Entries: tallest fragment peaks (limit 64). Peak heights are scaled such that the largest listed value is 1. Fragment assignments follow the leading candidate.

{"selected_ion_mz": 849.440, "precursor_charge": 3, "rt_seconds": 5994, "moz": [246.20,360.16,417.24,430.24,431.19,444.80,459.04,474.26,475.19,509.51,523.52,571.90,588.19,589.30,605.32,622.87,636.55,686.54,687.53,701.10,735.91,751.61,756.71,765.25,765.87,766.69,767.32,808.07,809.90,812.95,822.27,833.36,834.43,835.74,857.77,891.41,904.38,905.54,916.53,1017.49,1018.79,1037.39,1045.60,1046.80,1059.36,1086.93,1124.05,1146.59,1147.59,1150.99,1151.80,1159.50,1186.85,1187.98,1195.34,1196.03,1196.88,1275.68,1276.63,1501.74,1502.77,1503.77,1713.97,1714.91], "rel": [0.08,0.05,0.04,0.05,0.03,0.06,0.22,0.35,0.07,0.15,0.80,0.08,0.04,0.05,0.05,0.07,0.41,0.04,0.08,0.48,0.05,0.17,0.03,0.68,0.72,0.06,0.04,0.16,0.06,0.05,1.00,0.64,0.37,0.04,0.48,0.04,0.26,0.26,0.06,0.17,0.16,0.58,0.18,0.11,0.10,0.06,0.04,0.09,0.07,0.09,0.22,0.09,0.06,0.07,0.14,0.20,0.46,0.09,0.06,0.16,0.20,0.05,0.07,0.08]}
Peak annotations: 246.20 [y2] | 474.26 [y4] | 589.30 [y5] | 833.36 [y7] | 417.24 [y7++] | 904.38 [y8] | 1017.49 [y9] | 509.51 [y9++] | 1146.59 [y10] | 1275.68 [y11] | 1501.74 [y13] | 751.61 [y13++] | 1059.36 [y16++] | 1124.05 [y17++] | 430.24 [b2] | 916.53 [b4] | 459.04 [b4++] | 1045.60 [b5] | 523.52 [b5++] | 571.90 [b6++] | 636.55 [b7++] | 701.10 [b8++] | 765.87 [b9++] | 822.27 [b10++] | 1713.97 [b11] | 857.77 [b11++] | 1037.39 [b14++] | 1150.99 [b16++] | 1186.85 [b17++] | 812.95 [b10-H2O++] | 475.19 [y4 M+1] | 834.43 [y7 M+1] | 1147.59 [y10 M+1] | 1276.63 [y11 M+1] | 1714.91 [b11 M+1]
Candidate: (tmt)-AEK(tmt)EEPEEELAPFDVEAR [0.99]
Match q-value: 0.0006 | From protein: Ankyrin repeat protein (PAPYR_10338, A0ABQ8U654) | Position in protein: 710-727 | Taxon: Paratrimastix pyriformis | Measured neutral mass: 2545.298 Da

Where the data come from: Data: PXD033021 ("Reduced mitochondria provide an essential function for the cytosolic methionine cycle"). Source species: Paratrimastix pyriformis. Recorded for this sample: material: cells; tmt channels: differential centrifugation subcellular fractions (LOPIT). Digestion protease: trypsin. Recorded with CID fragmentation (instrument: Orbitrap Fusion). MS2 resolution: low (0.5 m/z tolerance).